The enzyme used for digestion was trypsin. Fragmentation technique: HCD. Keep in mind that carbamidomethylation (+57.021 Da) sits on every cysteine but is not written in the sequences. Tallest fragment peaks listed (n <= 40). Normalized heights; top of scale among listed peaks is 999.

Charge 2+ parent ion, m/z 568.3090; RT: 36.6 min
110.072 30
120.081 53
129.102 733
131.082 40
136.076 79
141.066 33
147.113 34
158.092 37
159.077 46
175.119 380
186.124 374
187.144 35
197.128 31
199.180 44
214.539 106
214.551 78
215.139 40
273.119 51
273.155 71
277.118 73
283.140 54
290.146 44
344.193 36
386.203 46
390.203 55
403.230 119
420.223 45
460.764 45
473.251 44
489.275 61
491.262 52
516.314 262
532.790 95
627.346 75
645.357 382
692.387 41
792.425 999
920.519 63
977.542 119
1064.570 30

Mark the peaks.
y1+ (175.119); y2+ (290.146); y3+ (403.230); y4+ (516.314); y5+ (645.357); y6+ (792.425); y7+ (920.519); y7++ (460.764); y8+ (977.542); y8++ (489.275); y9+ (1064.570); y9++ (532.790); b2+ (159.077); b4+ (344.193); b5+ (491.262); y1-NH3+ (158.092); y2-NH3+ (273.119); y3-NH3+ (386.203); y5-H2O+ (627.346); b2-H2O+ (141.066); b5-H2O+ (473.251); a2+ (131.082); internal GK (186.124); internal SGK (273.155); internal FE (277.118); internal FEL (390.203); internal SGKF (420.223); immonium F (120.081)

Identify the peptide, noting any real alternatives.
ASGKFELLDR (99%)

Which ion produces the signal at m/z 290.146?
m/z 290.146: y2+, the last 2 residues (DR), charge 1+.

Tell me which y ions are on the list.
y1, y2, y3, y4, y5, y6, y7, y8 and y9.

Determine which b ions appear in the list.
b2, b4 and b5.

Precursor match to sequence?
theoretical_mz=568.3089; error=+0.1 ppm.